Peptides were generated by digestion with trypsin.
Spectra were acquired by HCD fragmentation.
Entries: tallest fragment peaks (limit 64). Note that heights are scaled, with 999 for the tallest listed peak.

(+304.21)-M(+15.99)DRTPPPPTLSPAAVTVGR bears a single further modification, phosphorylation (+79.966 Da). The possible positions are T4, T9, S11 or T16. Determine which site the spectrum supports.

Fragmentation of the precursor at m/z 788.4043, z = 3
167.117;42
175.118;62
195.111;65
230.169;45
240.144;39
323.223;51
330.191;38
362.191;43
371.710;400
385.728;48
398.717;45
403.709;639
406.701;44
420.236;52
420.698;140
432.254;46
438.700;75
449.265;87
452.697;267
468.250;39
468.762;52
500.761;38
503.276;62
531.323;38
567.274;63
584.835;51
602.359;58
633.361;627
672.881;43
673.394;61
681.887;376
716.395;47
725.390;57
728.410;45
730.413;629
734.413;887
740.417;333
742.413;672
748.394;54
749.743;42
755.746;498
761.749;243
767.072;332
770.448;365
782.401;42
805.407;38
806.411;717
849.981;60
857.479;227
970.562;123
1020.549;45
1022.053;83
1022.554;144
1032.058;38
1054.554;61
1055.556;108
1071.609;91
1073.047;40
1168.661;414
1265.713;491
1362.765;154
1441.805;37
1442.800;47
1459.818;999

The site that agrees with y13^2 at 633.361, y15^2 at 730.413 and y15 at 1459.818 is T4 and not T9. T4 fits y13^2 at 633.361, y15^2 at 730.413 and y15 at 1459.818; the alternative, S11, fails to. With the modification on T4 there is a fit to y13^2 at 633.361, y15^2 at 730.413 and y15 at 1459.818; with it on T16 there is not. The location is T4: (+304.21)-M(+15.99)DRT(+79.97)PPPPTLSPAAVTVGR.

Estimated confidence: 99%
Interpreted peaks: y15 1459.82, b4-98 806.41, b4-98^2 403.71, y15^2 730.41, y13^2 633.36, parent-98^3 755.75, y13 1265.71, y12 1168.66, y14^2 681.89, y8 770.45, parent-64^3 767.07, b4^2 452.70, y9 857.48, y14 1362.77, y10 970.56, y11 1071.61, int. PP 195.11, b2 567.27, b2-64 503.28, y1 175.12, y7 673.39, y17-98^2 849.98, y6 602.36, b11-98^2 748.39, y9-18^2 420.24, y12^2 584.84, y8^2 385.73, y15-17 1442.80, y4 432.25, b3^2 362.19, y14-18^2 672.88, int. PP-28 167.12, parent-18^3 782.40, y5 531.32, b6-98^2 500.76, y15-18 1441.81